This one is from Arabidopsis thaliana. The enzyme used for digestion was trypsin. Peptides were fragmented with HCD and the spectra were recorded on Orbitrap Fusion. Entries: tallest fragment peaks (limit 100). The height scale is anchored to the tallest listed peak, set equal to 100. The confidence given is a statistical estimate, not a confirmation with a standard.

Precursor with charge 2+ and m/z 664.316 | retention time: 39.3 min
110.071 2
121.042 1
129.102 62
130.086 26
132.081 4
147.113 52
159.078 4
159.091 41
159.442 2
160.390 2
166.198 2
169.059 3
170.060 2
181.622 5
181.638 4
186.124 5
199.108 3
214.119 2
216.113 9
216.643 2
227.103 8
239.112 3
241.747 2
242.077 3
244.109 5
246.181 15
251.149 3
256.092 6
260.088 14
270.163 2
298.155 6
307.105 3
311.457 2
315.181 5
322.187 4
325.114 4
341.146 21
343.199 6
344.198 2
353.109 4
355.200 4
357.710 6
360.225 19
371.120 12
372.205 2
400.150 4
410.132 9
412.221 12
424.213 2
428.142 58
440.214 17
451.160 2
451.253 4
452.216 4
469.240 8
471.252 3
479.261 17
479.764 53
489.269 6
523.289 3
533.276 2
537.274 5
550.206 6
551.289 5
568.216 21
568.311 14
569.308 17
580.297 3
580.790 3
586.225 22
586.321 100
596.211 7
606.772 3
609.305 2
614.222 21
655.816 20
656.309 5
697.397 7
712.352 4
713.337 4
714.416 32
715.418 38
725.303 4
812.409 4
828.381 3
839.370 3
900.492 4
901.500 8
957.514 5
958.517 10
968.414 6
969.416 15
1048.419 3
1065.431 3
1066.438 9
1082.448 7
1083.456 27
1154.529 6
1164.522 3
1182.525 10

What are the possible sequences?
(pyro)-QGSDGWKPENVK
Confidence in the match: 99%

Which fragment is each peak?
y1-H2O at 129.102, y1-NH3 at 130.086, y1 at 147.113, W immonium at 159.091, b2 at 169.059, internal NV-CO at 186.124, internal PE-CO at 199.108, internal NV at 214.119, internal GW-CO at 216.113, internal PE at 227.103, internal GSD-H2O at 242.077, internal GW at 244.109, y2 at 246.181, b3 at 256.092, internal GSD at 260.088, internal WK at 315.181, internal PEN at 341.146, y3-NH3 at 343.199, b4-H2O at 353.109, internal KPE at 355.200, y6^2+ at 357.710, y3 at 360.225, b4 at 371.120, internal GWK at 372.205, a5 at 400.150, b5-H2O at 410.132, b5 at 428.142, internal PENV at 440.214, internal KPEN at 469.240, y4-H2O at 471.252, y8^2+ at 479.261, y4 at 489.269, y5-H2O at 568.311, y10^2+ at 580.297, a6 at 586.225, y5 at 586.321, b6-H2O at 596.211, b6 at 614.222, y6-NH3 at 697.397, y6 at 714.416, b8 at 839.370, y7 at 900.492, y8 at 957.514, b9 at 968.414, b10-NH3 at 1065.431, b10 at 1082.448

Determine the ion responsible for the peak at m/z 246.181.
Ion: y2. m/z: 246.181. Corresponds to the last 2 residues (VK), charge 1+.

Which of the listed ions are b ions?
b2, b3, b4, b5, b6, b8, b9 and b10.